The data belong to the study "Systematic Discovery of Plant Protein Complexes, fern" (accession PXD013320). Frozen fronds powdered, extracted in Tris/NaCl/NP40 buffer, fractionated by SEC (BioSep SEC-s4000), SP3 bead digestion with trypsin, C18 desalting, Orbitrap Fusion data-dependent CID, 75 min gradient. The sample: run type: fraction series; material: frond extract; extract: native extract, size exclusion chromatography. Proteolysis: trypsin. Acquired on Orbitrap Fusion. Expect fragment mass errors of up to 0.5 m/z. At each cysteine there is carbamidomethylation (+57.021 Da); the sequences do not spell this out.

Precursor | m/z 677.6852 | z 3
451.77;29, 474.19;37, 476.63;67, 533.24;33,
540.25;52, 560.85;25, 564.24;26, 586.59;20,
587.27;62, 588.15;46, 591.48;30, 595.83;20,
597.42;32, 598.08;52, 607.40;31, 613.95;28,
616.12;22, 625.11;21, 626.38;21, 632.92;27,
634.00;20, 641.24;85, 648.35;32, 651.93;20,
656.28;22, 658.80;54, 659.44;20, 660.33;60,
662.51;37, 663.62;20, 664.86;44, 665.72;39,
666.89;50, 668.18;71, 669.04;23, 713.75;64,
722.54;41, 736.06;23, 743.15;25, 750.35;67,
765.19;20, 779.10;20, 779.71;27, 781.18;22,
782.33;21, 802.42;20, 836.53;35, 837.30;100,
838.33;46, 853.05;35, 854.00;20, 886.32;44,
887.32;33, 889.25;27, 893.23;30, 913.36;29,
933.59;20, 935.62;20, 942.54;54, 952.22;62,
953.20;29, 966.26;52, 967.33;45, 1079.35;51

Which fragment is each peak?
474.19 → y4
476.63 → b9²⁺
533.24 → b10²⁺
540.25 → y9²⁺
587.27 → y5
598.08 → b11²⁺
625.11 → y11²⁺
641.24 → b12²⁺
722.54 → b13²⁺
750.35 → y6
765.19 → b7-NH3
779.71 → b14²⁺
837.30 → y7
838.33 → y7+i
853.05 → b8 or y15²⁺
886.32 → b16²⁺
952.22 → b9
953.20 → b9+i
966.26 → y8
1079.35 → y9

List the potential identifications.
THSQNVDAVLESYIDVLK (confidence 99%)